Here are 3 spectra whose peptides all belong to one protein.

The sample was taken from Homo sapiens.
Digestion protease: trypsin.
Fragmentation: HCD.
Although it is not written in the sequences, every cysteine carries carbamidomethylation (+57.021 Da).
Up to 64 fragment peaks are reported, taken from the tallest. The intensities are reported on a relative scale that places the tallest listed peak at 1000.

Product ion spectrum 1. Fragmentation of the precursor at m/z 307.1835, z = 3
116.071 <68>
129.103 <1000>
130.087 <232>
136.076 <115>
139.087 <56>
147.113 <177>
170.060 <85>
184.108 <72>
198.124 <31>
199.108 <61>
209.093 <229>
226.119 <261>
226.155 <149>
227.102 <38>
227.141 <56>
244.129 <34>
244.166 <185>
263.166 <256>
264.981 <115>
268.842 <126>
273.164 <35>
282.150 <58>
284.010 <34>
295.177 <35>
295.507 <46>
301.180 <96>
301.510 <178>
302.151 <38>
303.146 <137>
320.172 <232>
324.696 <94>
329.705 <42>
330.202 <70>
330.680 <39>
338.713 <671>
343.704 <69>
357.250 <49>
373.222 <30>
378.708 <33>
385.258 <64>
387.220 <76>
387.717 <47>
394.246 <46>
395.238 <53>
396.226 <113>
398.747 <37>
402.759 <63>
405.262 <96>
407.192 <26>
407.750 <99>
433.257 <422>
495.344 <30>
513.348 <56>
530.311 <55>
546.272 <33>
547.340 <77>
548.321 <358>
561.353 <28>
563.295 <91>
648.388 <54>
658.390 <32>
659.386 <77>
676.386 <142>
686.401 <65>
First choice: DKYRLPK, probability 99%
Assigned peaks:
147.11	y1+
244.17	y2+
357.25	y3+
513.35	y4+
338.71	y5++
402.76	y6++
268.84	y6+++
244.13	b2+
407.19	b3+
563.30	b4+
282.15	b4++
676.39	b5+
387.22	b6++
129.10	y1-H2O+
130.09	y1-NH3+
226.16	y2-H2O+
227.14	y2-NH3+
495.34	y4-H2O+
659.39	y5-NH3+
330.20	y5-NH3++
394.25	y6-NH3++
226.12	b2-H2O+
227.10	b2-NH3+
546.27	b4-NH3+
378.71	b6-NH3++
648.39	a5+
301.18	p-H2O+++
301.51	p-NH3+++
433.26	internal YRL
530.31	internal YRLP
561.35	internal KYRL
136.08	Imm-Y

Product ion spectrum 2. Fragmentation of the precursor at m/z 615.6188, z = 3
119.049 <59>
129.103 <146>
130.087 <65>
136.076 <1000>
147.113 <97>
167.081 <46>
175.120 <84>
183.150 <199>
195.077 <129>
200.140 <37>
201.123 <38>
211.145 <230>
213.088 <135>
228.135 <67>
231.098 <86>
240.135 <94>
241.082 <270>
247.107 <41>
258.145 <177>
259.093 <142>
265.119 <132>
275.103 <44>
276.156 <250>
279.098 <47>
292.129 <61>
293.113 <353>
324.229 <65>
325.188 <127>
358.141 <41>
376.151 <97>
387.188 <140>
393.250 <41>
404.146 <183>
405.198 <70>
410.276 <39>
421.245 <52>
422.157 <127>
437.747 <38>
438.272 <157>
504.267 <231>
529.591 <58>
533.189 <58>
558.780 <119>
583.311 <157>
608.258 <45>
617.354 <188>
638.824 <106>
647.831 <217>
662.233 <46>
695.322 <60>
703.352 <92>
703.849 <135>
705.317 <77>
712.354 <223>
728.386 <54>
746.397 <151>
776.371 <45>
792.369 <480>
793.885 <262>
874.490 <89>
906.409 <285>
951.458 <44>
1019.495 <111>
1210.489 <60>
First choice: EEYEEYQKQ[+0.9840]LVEEK, probability 99%
Assigned peaks:
147.11	y1+
276.16	y2+
405.20	y3+
504.27	y4+
617.35	y5+
746.40	y6+
874.49	y7+
437.75	y7++
583.31	y9++
647.83	y10++
712.35	y11++
793.89	y12++
529.59	y12+++
259.09	b2+
422.16	b3+
129.10	y1-H2O+
130.09	y1-NH3+
258.15	y2-H2O+
387.19	y3-H2O+
728.39	y6-H2O+
638.82	y10-H2O++
703.35	y11-H2O++
241.08	b2-H2O+
404.15	b3-H2O+
533.19	b4-H2O+
662.23	b5-H2O+
1210.49	b9-H2O+
231.10	a2+
265.12	internal EY-CO
275.10	internal EY-H2O
292.13	internal YQ
293.11	internal EY
136.08	Imm-Y
703.85	y11-H2O++ isotope

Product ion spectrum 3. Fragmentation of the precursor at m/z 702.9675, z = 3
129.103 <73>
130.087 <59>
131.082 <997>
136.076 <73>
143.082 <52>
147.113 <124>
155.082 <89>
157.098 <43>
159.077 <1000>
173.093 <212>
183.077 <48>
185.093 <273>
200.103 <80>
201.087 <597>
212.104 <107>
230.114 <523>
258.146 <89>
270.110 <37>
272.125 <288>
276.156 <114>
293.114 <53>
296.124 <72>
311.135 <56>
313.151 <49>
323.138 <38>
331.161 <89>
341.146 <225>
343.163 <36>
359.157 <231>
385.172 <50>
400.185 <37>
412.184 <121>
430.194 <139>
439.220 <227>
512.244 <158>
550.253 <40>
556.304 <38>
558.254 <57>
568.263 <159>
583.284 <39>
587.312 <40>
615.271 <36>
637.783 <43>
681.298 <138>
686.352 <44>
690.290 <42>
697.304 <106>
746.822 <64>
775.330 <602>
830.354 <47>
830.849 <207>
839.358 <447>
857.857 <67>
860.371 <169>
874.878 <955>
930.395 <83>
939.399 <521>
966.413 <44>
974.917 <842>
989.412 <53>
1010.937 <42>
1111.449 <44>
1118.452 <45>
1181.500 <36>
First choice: SAAEAQGMSREEYEEYQ[+0.9840]K, probability 99%
Assigned peaks:
147.11	y1+
276.16	y2+
439.22	y3+
568.26	y4+
697.30	y5+
860.37	y6+
989.41	y7+
1118.45	y8+
637.78	y9++
681.30	y10++
746.82	y11++
775.33	y12++
839.36	y13++
874.88	y14++
939.40	y15++
974.92	y16++
159.08	b2+
230.11	b3+
359.16	b4+
430.19	b5+
558.25	b6+
615.27	b7+
129.10	y1-H2O+
130.09	y1-NH3+
258.15	y2-H2O+
550.25	y4-H2O+
830.35	y13-H2O++
830.85	y13-NH3++
930.40	y15-H2O++
966.41	y16-NH3++
212.10	b3-H2O+
341.15	b4-H2O+
412.18	b5-H2O+
131.08	a2+
331.16	a4+
143.08	internal AA
173.09	internal AE-CO
183.08	internal AE-H2O
200.10	internal AQ
201.09	internal AE
272.13	internal AAE
293.11	internal EY
343.16	internal AAEA
400.19	internal AEAQ
136.08	Imm-Y

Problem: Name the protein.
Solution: Complexin-3 (CPLX3, Q8WVH0).

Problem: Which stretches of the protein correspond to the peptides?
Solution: SAAEAQGMSREEYEEYQK (32-49), EEYEEYQKQLVEEK (42-55), DKYRLPK (78-84).

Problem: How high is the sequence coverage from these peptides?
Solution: 31 of 158 residues covered (20%).